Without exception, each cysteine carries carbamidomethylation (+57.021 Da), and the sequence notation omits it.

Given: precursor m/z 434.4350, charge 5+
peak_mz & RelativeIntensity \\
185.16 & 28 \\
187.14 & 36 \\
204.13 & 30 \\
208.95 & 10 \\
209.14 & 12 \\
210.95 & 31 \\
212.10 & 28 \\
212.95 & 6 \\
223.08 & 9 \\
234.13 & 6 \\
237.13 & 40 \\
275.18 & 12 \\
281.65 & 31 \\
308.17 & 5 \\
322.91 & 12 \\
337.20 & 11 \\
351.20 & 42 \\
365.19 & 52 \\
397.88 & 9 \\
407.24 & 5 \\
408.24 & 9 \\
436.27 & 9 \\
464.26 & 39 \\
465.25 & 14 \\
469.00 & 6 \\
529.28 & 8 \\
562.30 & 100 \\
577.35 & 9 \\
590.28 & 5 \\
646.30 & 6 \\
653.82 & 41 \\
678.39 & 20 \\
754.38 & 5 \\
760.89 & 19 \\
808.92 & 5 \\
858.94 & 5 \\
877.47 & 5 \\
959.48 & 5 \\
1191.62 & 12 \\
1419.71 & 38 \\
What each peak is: y2 +GK 204.13, y3 +F 351.20, y4 +N 465.25, y5 +P 562.30, y5²⁺ 281.65, y10 1191.62, y10³⁺ 397.88, y11²⁺ +D 653.82, y12 +I 1419.71, y13²⁺ +T 760.89, y14-NH3²⁺ 808.92, HV-CO internal 209.14, PN internal 212.10, HV internal 237.13, GIH internal 308.17, GGIH internal 365.19, GIHV internal 407.24, DREK internal 529.28
Hits:
  AGGIHVLTIDDREKTPNFGK (prob. 90%)
Mods: none
Formula: C95H154N28O30
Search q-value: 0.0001
Protein match: 50S ribosomal protein L3 (rpl3p, A0A060HGI5)
Protein positions: 50-69
Protein's organism: Nitrososphaera viennensis
Measured neutral mass: 2167.139 Da

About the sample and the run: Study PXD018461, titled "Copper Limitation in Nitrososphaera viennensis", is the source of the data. Species: Nitrososphaera viennensis EN76. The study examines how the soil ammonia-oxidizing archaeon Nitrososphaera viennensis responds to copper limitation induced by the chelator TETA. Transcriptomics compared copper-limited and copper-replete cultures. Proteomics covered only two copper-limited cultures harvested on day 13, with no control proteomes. Recorded for this sample: strain: EN76; material: cells; treatment: copper limitation (TETA chelator); time: 13 days; extract: TRIzol protein extract. For digestion, trypsin was used. These spectra were measured on Q Exactive Plus. Processing: isotope clusters collapsed and converted to charge 1; other peaks left as measured.